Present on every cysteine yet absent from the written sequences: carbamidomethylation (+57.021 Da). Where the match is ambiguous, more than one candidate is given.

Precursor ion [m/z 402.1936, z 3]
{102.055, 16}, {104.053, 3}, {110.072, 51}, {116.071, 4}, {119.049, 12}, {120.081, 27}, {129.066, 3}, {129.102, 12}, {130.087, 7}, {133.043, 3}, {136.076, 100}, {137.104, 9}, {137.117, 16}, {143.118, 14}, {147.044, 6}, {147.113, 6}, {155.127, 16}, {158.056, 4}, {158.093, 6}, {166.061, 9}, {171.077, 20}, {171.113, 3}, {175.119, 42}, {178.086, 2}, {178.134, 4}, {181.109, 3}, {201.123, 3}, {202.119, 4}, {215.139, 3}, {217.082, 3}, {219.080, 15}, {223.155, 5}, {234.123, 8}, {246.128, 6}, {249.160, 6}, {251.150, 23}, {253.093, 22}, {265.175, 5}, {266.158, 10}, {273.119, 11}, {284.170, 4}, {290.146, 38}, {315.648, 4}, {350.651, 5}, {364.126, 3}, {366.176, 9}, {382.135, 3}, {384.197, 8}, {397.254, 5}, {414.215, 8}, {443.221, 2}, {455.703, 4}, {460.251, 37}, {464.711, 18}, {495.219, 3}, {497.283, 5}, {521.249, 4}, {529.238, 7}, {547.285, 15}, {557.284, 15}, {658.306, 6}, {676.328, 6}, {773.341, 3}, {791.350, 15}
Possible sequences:
#1 YLHDESGLN(+0.98)R (prob. 99%)
Mods: deamidation on N9
Formula: C51H77N15O19
Mass error: +5.8 ppm
Taxon: Homo sapiens
Precursor neutral mass: 1203.559 Da
Annotation:
{102.055, 16} E immonium, {104.053, 3} unknown, {110.072, 51} H immonium, {116.071, 4} unknown, {119.049, 12} unknown, {120.081, 27} unknown, {129.066, 3} unknown, {129.102, 12} unknown, {130.087, 7} unknown, {133.043, 3} unknown, {136.076, 100} Y immonium, {137.104, 9} unknown, {137.117, 16} unknown, {143.118, 14} int GL-CO, {147.044, 6} unknown, {147.113, 6} unknown, {155.127, 16} unknown, {158.056, 4} unknown, {158.093, 6} y1-NH3, {166.061, 9} unknown, {171.077, 20} unknown, {171.113, 3} int GL, {175.119, 42} y1, {178.086, 2} unknown, {178.134, 4} unknown, {181.109, 3} unknown, {201.123, 3} unknown, {202.119, 4} y3(2+), {215.139, 3} unknown, {217.082, 3} int ES, {219.080, 15} unknown, {223.155, 5} int LH-CO, {234.123, 8} unknown, {246.128, 6} unknown, {249.160, 6} a2, {251.150, 23} int LH, {253.093, 22} int HD, {265.175, 5} unknown, {266.158, 10} unknown, {273.119, 11} y2-NH3, {284.170, 4} unknown, {290.146, 38} y2, {315.648, 4} unknown, {350.651, 5} unknown, {364.126, 3} int HDE-H2O, {366.176, 9} int LHD, {382.135, 3} int HDE, {384.197, 8} unknown, {397.254, 5} unknown, {414.215, 8} b3, {443.221, 2} y4-NH3, {455.703, 4} y8-H2O(2+), {460.251, 37} y4, {464.711, 18} y8(2+), {495.219, 3} int LHDE, {497.283, 5} unknown, {521.249, 4} y9(2+), {529.238, 7} b4, {547.285, 15} y5, {557.284, 15} unknown, {658.306, 6} unknown, {676.328, 6} y6, {773.341, 3} y7-H2O, {791.350, 15} y7

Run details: Source organism: Homo sapiens. Recorded for this sample: material: formalin-fixed paraffin-embedded tumor tissue; clinical group: diffuse large B-cell lymphoma; mixed: patient tumor and super-SILAC cell line standard; extract: tryptic peptides, strong anion exchange fractionation. The proteins had been digested by trypsin. The technique used to fragment the peptides was HCD.